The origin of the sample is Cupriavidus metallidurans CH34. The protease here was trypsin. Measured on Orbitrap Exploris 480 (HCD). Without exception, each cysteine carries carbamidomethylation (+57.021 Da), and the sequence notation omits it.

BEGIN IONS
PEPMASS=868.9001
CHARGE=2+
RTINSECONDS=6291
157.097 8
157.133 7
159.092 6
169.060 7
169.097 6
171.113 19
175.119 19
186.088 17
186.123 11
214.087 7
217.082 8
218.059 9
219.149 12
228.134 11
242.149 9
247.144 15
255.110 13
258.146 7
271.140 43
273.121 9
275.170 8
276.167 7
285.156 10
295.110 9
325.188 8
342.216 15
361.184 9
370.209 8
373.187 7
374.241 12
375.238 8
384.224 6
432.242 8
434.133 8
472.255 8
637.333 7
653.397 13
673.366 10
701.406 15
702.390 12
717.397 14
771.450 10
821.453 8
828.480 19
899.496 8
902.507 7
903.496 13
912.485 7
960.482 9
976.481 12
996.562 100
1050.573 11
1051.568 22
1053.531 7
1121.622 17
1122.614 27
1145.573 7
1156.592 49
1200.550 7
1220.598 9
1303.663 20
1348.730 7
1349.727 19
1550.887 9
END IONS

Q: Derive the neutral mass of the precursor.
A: The expression (m/z − 1.00728) × 2 evaluates to 1735.786 Da.

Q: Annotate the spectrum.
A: y1 at 175.119, y2 at 276.167, y3 at 375.238, y6 at 771.450, y9 at 996.562, y10 at 1156.592, y11 at 1303.663, b2 at 218.059, b4 at 434.133, W immonium at 159.092

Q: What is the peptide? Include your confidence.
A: GCDTFCPAGPWLVTR
How sure: secure, 99%
Close rivals: none close
Further peaks fit a co-eluting peptide: VGNVFM(+15.99)IGSDPMVVQK, 2+, precursor 868.94. Ions: b2 at 157.097, b3 at 271.140, y2 at 275.170, b4 at 370.209, y3 at 374.241, y9 at 960.482, y11 at 1220.598